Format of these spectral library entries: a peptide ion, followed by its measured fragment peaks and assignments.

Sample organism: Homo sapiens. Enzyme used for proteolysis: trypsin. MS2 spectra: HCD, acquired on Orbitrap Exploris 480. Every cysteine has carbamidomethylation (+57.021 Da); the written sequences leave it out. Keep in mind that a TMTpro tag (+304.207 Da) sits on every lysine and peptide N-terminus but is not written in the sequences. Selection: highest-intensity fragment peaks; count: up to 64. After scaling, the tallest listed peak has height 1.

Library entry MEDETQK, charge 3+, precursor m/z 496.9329
  110.071(0.41)
  119.082(0.07)
  120.081(0.17)
  136.075(0.08)
  155.162(0.13)
  159.076(0.17)
  173.149(0.09)
  175.119(0.31)
  187.071(0.18)
  199.071(0.08)
  227.066(0.13)
  230.113(0.07)
  230.170(0.77)
  245.077(0.11)
  248.194(0.20)
  276.216(0.49)
  277.192(0.09)
  281.188(0.09)
  303.636(0.17)
  305.214(0.58) [cleaved tag]
  321.210(0.08)
  322.241(0.15)
  323.225(0.10)
  339.154(0.07)
  348.256(0.30)
  350.235(0.15)
  355.264(0.09)
  376.251(0.32)
  376.287(0.14)
  378.267(0.09)
  388.288(0.20)
  403.184(0.18)
  420.241(0.10)
  433.273(0.14)
  436.254(0.25) [b1]
  440.317(0.08)
  445.272(0.12)
  451.320(1.00) [y1]
  463.283(0.51)
  508.340(0.08)
  534.358(0.11)
  544.342(0.09)
  548.352(0.08)
  552.371(0.09)
  562.352(0.53) [y2-NH3]
  565.296(0.14) [b2]
  579.378(0.15) [y2]
  634.374(0.08)
  634.877(0.10)
  651.434(0.12)
  666.431(0.08)
  680.324(0.48) [b3]
  691.352(0.10)
  781.372(0.07) [a4]
  806.422(0.18)
  809.366(0.15) [b4]
  837.455(0.08)
  1109.610(0.08)
  1111.623(0.08)
  1113.632(0.10)
  1115.629(0.10)
  1174.733(0.07)
  1176.743(0.10)
  1178.740(0.11)
Certainty: near certain

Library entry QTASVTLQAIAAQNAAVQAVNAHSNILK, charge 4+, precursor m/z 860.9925
  110.071(0.15) [imm. H]
  152.057(0.10)
  172.108(0.10) [int. QA-CO]
  185.128(0.12) [int. AI]
  186.087(0.10) [int. NA]
  187.144(0.15) [int. TL-CO]
  200.103(0.30) [int. QA]
  215.139(0.21) [int. TL]
  230.170(0.25)
  242.150(0.28) [int. LQ]
  257.124(0.16) [int. NAA]
  270.145(0.20)
  297.119(0.12)
  299.171(0.16) [int. AVQ]
  305.214(0.16) [cleaved tag]
  313.187(0.15) [int. LQA]
  314.146(0.15) [int. AQN]
  337.693(0.15)
  343.197(0.19) [int. TLQ]
  346.698(0.13)
  368.156(0.17)
  385.183(0.17) [int. AAQN]
  387.227(0.32)
  396.233(0.11)
  428.746(0.12)
  433.273(0.19) [b1]
  437.751(1.00)
  446.756(0.66)
  451.320(0.65) [y1]
  456.220(0.15)
  467.224(0.11)
  494.293(0.74)
  503.298(0.17)
  534.321(0.14) [b2]
  564.404(0.43) [y2]
  567.327(0.14)
  602.846(0.81)
  605.358(0.53) [b3]
  674.379(0.29) [b4-H2O]
  677.488(0.16) [y3]
  692.390(0.60) [b4]
  741.426(0.12) [y11-NH3^2]
  749.936(0.12) [y11^2]
  761.457(0.12)
  773.448(0.19) [b5-H2O]
  791.458(0.74) [b5]
  791.530(0.21) [y4]
  799.471(0.12) [y12^2]
  818.000(0.11)
  834.989(0.11) [y13^2]
  847.519(0.16)
  870.508(0.10) [y14^2]
  874.495(0.65) [b6-H2O]
  878.562(0.46) [y5]
  892.506(0.80) [b6]
  987.580(0.15) [b7-H2O]
  1005.590(0.31) [b7]
  1015.622(0.35) [y6]
  1086.661(0.18) [y7]
  1133.649(0.20) [b8]
  1200.702(0.29) [y8]
  1204.686(0.22) [b9]
  1299.769(0.15) [y9]
  1370.806(0.14) [y10]
Certainty: near certain

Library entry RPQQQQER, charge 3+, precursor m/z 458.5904
  110.071(0.18)
  112.051(0.14)
  112.087(0.28) [imm. R-NH3]
  113.071(0.09)
  115.087(0.28)
  116.071(0.12)
  116.082(0.05)
  136.062(0.27)
  157.108(0.09) [y1-H2O]
  158.092(0.29) [y1-NH3]
  175.119(1.00) [y1]
  204.080(0.05)
  209.092(0.05)
  215.114(0.06)
  226.119(0.17)
  227.103(0.05)
  230.171(0.09)
  231.162(0.08) [b1^2]
  232.141(0.06)
  249.098(0.06)
  250.151(0.08)
  257.125(0.05)
  262.151(0.27)
  287.135(0.07) [y2-NH3]
  289.174(0.05)
  304.162(0.08) [y2]
  305.215(0.06) [cleaved tag]
  306.200(0.08)
  312.178(0.07)
  329.193(0.56)
  329.230(0.17)
  345.188(0.05)
  354.178(0.05) [int. PQQ]
  362.236(0.06)
  392.247(0.06)
  407.747(0.06) [b4^2]
  425.743(0.22)
  426.225(0.14)
  432.220(0.09) [y3]
  433.273(0.05)
  440.224(0.23)
  440.263(0.07)
  444.213(0.06)
  444.289(0.22)
  471.775(0.11) [b5^2]
  560.279(0.09) [y4]
  590.310(0.07)
  601.311(0.18)
  608.819(0.15)
  609.321(0.22)
  609.823(0.63)
  623.822(0.05)
  671.313(0.07) [y5-NH3]
  688.336(0.11) [y5]
  693.354(0.05)
  694.362(0.10)
  695.358(0.11)
  696.317(0.13)
  697.330(0.07)
  799.372(0.05) [y6-NH3]
  816.396(0.07) [y6]
  913.449(0.62) [y7]
  1016.534(0.05)
  1044.529(0.07)
Certainty: near certain

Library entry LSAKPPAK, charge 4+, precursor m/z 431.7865
  110.071(0.03)
  120.081(0.03)
  141.102(0.11) [int. PA-CO]
  167.118(0.03) [int. PP-CO]
  169.097(0.04) [int. PA]
  173.149(0.03)
  175.119(0.04)
  184.097(0.03)
  194.648(0.06)
  195.113(0.05) [int. PP]
  195.656(0.04)
  230.170(0.23)
  244.164(0.07)
  247.129(0.04)
  266.150(0.03) [int. PPA]
  274.690(0.03)
  284.160(0.02)
  304.211(0.05)
  305.214(1.00) [cleaved tag]
  309.707(0.02)
  310.208(0.39) [y3^2]
  344.181(0.07)
  358.735(0.40) [y4^2]
  376.252(0.05)
  387.284(0.03)
  388.288(0.66)
  390.304(0.07) [a1]
  405.314(0.04)
  406.262(0.11)
  418.298(0.31) [b1]
  434.257(0.04)
  451.320(0.51) [y1]
  452.283(0.04)
  461.305(0.05)
  477.335(0.03) [a2]
  486.316(0.02)
  487.320(0.40) [b2-H2O]
  490.339(0.05)
  490.841(0.44)
  504.336(0.12)
  504.838(0.96) [b4^2]
  505.333(0.57) [b2]
  519.346(0.09)
  521.353(0.02)
  522.357(0.48) [y2]
  532.340(0.02)
  548.373(0.07) [a3]
  558.357(0.06) [b3-H2O]
  560.338(0.03)
  561.343(0.04)
  563.383(0.02)
  576.367(0.20) [b3]
  591.378(0.05) [int. SAK]
  593.394(0.17)
  618.407(0.04)
  619.410(0.75) [y3]
  716.462(0.14) [y4]
  779.506(0.03)
  823.548(0.03)
  824.550(0.03)
  825.553(0.05)
  851.544(0.11)
  852.546(0.12)
  853.550(0.17)
Certainty: near certain